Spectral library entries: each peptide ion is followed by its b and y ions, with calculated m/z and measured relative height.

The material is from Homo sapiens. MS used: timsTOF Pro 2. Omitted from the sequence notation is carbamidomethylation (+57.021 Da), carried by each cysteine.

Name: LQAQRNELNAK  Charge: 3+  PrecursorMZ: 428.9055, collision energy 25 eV
218.150 : 264 "y2"
242.150 : 387 "b2"
332.193 : 290 "y3"
356.198 : 119 "b6^2+"
420.720 : 416 "b7^2+"
422.735 : 239 "y7^2+"
445.277 : 235 "y4"
486.765 : 304 "y8^2+"
522.283 : 858 "y9^2+"
534.283 : 351 "b9^2+"
569.802 : 319 "b10^2+"
574.320 : 159 "y5"
586.313 : 999 "y10^2+"
688.362 : 105 "y6"
840.432 : 239 "b7"
844.464 : 300 "y7"
953.516 : 123 "b8"
972.522 : 315 "y8"

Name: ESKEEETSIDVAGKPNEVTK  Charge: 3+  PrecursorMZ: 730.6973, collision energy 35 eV
248.160 : 144 "y2"
347.229 : 372 "y3"
436.745 : 505 "y8^2+"
460.696 : 355 "b8^2+"
472.264 : 660 "y9^2+"
474.219 : 305 "b4"
476.271 : 117 "y4"
521.798 : 633 "y10^2+"
574.751 : 827 "b10^2+"
579.312 : 278 "y11^2+"
590.314 : 350 "y5"
603.262 : 61 "b5"
624.286 : 200 "b11^2+"
635.854 : 539 "y12^2+"
659.804 : 483 "b12^2+"
679.370 : 444 "y13^2+"
687.367 : 999 "y6"
688.315 : 183 "b13^2+"
729.894 : 455 "y14^2+"
732.305 : 466 "b6"
752.362 : 522 "b14^2+"
794.415 : 733 "y15^2+"
800.889 : 250 "b15^2+"
815.462 : 322 "y7"
833.352 : 144 "b7"
858.936 : 577 "y16^2+"
872.484 : 583 "y8"
920.384 : 122 "b8"
922.431 : 350 "b17^2+"
923.457 : 577 "y17^2+"
943.521 : 710 "y9"
971.966 : 244 "b18^2+"
987.505 : 194 "y18^2+"
1022.490 : 744 "b19^2+"
1033.468 : 139 "b9"
1042.589 : 239 "y10"
1148.495 : 322 "b10"
1157.616 : 682 "y11"
1247.564 : 255 "b11"
1375.622 : 61 "b13"

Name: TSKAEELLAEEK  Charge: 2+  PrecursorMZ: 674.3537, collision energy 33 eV
276.155 : 457 "y2"
317.182 : 635 "b3"
388.219 : 565 "b4"
405.198 : 527 "y3"
476.235 : 743 "y4"
517.262 : 573 "b5"
589.319 : 511 "y5"
646.304 : 395 "b6"
702.403 : 775 "y6"
759.388 : 287 "b7"
831.446 : 271 "y7"
872.472 : 488 "b8"
943.509 : 217 "b9"
960.488 : 999 "y8"
1031.526 : 480 "y9"
1072.552 : 85 "b10"
1159.620 : 387 "y10"
1201.595 : 364 "b11"

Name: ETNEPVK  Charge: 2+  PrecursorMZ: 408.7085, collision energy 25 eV
343.234 : 999 "y3"
472.277 : 616 "y4"
474.183 : 555 "b4"
586.320 : 646 "y5"
687.367 : 949 "y6"